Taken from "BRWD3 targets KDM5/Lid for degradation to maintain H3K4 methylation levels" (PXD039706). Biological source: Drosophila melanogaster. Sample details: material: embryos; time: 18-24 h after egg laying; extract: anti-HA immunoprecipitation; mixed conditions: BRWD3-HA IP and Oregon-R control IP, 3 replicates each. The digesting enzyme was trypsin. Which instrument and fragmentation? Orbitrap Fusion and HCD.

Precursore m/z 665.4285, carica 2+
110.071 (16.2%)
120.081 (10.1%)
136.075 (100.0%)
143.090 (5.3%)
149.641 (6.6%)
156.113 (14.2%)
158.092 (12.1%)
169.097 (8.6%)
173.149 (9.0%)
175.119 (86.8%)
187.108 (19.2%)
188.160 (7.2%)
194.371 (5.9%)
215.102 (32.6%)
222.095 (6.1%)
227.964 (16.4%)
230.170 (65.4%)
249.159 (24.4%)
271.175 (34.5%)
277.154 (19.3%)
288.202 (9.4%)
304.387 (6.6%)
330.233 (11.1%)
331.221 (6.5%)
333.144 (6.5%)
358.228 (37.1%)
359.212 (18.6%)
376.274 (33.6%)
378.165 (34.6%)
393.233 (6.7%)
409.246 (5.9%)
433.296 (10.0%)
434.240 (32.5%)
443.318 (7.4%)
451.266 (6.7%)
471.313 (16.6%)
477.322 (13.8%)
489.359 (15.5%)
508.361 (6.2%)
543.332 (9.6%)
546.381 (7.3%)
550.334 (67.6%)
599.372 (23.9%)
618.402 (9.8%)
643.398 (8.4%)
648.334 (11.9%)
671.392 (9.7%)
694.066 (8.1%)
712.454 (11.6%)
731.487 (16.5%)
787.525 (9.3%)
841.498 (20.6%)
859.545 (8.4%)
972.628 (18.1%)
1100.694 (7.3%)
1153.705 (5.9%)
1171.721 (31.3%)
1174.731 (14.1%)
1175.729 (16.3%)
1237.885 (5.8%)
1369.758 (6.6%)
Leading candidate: [TMT6plex]-QLQLELK[TMT6plex]
Reliability: 0.99
Elemental formula: C55[13C]8H110N12[15N]2O16 | Precursor mass error: -0.7 ppm | Matched intensity: 27% | Bonds covered: 6 of 6 | From protein: Centrosomal protein 135kDa, isoform B (Cep135, M9MSL4) | Protein positions: 338-344
Annotated peaks:
* 230.170 = cleaved tag
* 358.228 = b1
* 376.274 = y1
* 599.372 = b3
* 841.498 = b5
* 972.628 = y6
* 471.313 = b2
* 731.487 = y4
* 489.359 = y2
* 712.454 = b4
* 330.233 = a1
* 618.402 = y3
* 859.545 = y5
* 443.318 = a2